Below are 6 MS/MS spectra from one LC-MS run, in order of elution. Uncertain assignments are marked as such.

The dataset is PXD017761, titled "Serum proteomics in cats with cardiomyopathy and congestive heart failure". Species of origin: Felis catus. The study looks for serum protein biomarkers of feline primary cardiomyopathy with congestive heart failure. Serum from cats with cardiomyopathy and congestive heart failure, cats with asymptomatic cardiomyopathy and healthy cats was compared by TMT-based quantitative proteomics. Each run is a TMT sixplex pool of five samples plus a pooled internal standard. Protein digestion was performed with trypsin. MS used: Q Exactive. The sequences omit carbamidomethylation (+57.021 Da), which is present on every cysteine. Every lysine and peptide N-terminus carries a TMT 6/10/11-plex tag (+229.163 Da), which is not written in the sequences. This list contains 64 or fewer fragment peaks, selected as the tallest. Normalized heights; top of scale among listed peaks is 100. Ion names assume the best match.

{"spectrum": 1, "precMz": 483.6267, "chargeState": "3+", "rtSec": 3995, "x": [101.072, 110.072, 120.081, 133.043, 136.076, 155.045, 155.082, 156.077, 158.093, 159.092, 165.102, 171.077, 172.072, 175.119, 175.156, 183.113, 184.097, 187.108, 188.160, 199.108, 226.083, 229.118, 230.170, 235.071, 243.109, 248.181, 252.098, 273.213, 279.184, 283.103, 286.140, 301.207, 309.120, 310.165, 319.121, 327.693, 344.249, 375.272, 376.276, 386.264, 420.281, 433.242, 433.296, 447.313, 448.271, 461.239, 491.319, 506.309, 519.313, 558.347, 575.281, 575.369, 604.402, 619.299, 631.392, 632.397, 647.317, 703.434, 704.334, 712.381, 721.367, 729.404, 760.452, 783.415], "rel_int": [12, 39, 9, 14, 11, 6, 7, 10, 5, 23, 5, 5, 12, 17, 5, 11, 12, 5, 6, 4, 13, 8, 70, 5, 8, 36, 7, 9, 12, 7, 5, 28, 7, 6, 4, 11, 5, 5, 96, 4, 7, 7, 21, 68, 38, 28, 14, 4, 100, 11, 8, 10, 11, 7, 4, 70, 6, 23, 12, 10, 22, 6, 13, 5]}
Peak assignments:
101.072  imm Q
120.081  imm F
172.072  int GN
230.170  whole tag
243.109  int NQ
273.213  a1
301.207  b1
376.276  y1
420.281  a2
447.313  y2
448.271  b2
491.319  a3
519.313  b3
558.347  y3-NH3
575.369  y3
604.402  a4
632.397  b4
703.434  b5
729.404  y5-NH3
760.452  b6
ID: AFALAGNQAK
How sure: 99%
Runners-up: none
Modifications: only the fixed ones | Formula: C60[13C]8H111N15[15N]2O17 | Calculated mass: 1447.8553 Da | Protein: Pregnancy zone protein-like (PZP, A0ABI7YCX2)

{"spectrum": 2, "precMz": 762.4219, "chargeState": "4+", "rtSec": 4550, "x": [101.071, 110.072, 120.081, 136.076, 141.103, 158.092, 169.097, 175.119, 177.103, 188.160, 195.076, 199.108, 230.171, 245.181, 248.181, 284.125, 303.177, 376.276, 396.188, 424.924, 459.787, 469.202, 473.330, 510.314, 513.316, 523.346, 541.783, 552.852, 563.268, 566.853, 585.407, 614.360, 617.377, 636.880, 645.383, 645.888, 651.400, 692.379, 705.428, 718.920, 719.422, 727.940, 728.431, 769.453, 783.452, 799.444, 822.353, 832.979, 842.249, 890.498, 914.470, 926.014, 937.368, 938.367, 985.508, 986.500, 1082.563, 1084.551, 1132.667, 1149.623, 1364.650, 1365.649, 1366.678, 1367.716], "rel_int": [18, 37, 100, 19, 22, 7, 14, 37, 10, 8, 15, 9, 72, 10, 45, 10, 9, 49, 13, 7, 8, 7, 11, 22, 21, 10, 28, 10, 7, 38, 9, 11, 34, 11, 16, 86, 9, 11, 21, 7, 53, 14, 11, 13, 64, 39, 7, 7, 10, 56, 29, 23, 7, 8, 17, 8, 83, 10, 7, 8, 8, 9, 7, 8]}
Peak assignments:
101.071  imm Q
120.081  imm F
141.103  int PA-CO
158.092  y1-NH3
169.097  int PA
175.119  y1
199.108  int TP
230.171  whole tag
284.125  int PAN(deam)
303.177  y2
459.787  b4++
469.202  int PAN(deam)GQ
510.314  b5++
513.316  y4
541.783  y10++
566.853  b6++
614.360  y5
617.377  b7++
636.880  b8-H2O++
645.888  b8++
719.422  b9++
783.452  b10++
799.444  y7
832.979  b11++
890.498  b12++
914.470  y8
926.014  b13++
985.508  y9
1082.563  y10
ID: TKTETITGFQVDAIPAN(deam)GQTPIQR with an M+1 precursor
How sure: 90%
Runners-up: none
Modifications: deamidation on N17 | Formula: C128[13C]8H223N33[15N]2O43 | Calculated mass: 3044.6548 Da | Protein: Fibronectin (FN1, A0ABI7ZUC0)

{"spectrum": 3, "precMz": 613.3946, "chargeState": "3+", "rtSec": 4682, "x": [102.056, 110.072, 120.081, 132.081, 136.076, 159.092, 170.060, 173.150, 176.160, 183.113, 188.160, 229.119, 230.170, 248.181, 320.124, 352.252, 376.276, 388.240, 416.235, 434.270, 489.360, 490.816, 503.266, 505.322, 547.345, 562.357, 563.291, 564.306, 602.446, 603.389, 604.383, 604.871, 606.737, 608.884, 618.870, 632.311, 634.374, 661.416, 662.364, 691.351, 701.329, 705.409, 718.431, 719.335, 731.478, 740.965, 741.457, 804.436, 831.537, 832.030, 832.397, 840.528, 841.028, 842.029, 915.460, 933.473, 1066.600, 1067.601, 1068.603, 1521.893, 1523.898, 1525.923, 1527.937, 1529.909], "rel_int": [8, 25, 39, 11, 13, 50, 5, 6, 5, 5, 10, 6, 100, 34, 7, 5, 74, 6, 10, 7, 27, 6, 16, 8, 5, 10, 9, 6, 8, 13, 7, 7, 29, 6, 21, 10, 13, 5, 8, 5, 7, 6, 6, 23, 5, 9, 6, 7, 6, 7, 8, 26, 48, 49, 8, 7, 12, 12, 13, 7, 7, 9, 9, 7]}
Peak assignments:
230.170  whole tag
376.276  y1
489.360  y2
602.446  y3
618.870  b7++
ID: KQSALVELLK with a sodium ion in place of a proton (+21.982 Da); the site is not settled
How sure: 40%
Runners-up: none

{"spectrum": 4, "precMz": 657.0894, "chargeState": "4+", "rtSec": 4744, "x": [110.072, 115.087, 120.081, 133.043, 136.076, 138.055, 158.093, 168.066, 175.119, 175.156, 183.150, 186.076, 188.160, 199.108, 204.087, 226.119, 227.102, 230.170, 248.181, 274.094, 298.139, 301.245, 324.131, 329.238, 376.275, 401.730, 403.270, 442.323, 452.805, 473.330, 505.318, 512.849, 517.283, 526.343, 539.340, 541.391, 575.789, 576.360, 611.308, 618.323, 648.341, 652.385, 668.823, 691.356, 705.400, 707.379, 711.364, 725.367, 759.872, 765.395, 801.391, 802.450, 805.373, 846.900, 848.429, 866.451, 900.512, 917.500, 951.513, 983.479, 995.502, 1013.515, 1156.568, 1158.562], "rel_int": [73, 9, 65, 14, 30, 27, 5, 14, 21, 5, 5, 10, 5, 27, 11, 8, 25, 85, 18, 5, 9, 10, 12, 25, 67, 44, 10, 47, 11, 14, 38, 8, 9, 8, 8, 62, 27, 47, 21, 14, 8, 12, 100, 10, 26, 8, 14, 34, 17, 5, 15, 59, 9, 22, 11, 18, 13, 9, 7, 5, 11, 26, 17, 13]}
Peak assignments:
110.072  imm H
120.081  imm F
133.043  imm C(cam)
199.108  int PE-CO
227.102  int PE
230.170  whole tag
298.139  int PEA
324.131  int HAD
376.275  y1
401.730  y5++
505.318  y2
517.283  b3
575.789  b8++
576.360  y3
611.308  b9++
618.323  b4
668.823  b10++
705.400  y4
725.367  b11++
765.395  b5
802.450  y5
805.373  b12++
846.900  b13-H2O++
848.429  b6-H2O
866.451  b6
995.502  b7-H2O
1013.515  b7
ID: SAETFTFHADLCTLPEAEK
How sure: 99%
Runners-up: none
Modifications: only the fixed ones | Formula: C111[13C]8H183N25[15N]2O37S | Calculated mass: 2624.3198 Da | Protein: Albumin (ALB, P49064)

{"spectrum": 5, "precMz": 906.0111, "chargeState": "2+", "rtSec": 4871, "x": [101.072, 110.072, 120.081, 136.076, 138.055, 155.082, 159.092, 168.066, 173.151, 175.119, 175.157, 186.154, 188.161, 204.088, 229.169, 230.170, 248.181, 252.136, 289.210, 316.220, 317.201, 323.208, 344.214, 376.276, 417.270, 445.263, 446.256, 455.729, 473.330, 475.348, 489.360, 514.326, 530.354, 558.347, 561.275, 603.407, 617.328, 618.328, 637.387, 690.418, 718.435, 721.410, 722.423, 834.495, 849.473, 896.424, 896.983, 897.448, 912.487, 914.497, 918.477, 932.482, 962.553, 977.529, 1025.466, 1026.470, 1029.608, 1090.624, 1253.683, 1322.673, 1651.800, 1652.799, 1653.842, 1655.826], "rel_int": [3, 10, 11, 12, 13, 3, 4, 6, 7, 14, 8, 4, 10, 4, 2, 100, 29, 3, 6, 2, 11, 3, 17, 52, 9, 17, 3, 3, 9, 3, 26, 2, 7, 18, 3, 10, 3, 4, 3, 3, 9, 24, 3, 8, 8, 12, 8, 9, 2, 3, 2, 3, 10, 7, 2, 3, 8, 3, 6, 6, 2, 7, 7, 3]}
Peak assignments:
101.072  imm Q
136.076  imm Y
230.170  whole tag
316.220  a1
344.214  b1
376.276  y1
417.270  a2
445.263  b2
489.360  y2
530.354  a3
558.347  b3
603.407  y3
718.435  y4
721.410  b4
834.495  b5
849.473  y5
962.553  b6
977.529  y6
1090.624  y7
1253.683  y8
1322.673  b9
ID: NTLYLQMN(deam)NLK
How sure: 90%
Runners-up: NTLYLQMNN(deam)LK 5%
Modifications: deamidation on N8 | Formula: C75[13C]8H137N17[15N]2O23S | Calculated mass: 1810.0065 Da

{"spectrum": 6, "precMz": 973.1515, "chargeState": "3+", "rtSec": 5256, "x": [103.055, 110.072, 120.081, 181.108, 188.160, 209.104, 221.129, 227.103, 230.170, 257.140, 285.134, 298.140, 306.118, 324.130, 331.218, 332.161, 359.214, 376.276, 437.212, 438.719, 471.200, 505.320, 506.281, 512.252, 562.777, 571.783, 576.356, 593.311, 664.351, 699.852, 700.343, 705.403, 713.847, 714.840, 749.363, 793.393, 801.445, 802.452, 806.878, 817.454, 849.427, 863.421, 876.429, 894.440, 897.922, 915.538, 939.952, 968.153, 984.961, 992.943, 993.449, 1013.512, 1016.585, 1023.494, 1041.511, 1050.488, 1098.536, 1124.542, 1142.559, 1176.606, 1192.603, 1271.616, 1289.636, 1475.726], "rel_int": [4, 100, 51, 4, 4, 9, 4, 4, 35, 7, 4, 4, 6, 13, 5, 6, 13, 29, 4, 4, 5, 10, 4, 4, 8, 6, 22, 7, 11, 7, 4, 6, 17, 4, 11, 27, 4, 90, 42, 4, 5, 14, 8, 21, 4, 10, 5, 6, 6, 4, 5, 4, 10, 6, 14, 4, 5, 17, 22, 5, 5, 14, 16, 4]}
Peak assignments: no ion series assigned
ID: not identified